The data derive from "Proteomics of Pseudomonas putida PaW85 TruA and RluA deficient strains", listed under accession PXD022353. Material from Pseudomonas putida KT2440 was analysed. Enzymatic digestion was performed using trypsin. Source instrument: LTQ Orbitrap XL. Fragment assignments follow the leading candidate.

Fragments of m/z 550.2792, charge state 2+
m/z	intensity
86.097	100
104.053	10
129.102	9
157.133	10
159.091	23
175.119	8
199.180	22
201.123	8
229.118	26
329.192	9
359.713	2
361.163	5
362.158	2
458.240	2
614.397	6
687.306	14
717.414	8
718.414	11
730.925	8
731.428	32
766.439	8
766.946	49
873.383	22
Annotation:
175.119 → y1
329.192 → y3
458.240 → y4
687.306 → y6
873.383 → y7
199.180 → a2
86.097 → imm L/I
159.091 → imm W
Call: LLWNDEPGR (almost certain, 99%)
Modifications: none; Formula: C49H74N14O15; Calculated monoisotopic mass: 1098.5458 Da; Error: -1.8 ppm; Intensity explained: 51%; Backbone bonds with an ion: 5 of 8; Protein match: 7-carboxy-7-deazaguanine synthase (queE, Q88NI4); Neutral mass: 1098.544 Da; Order taken from the database: N4-D5, P7-G8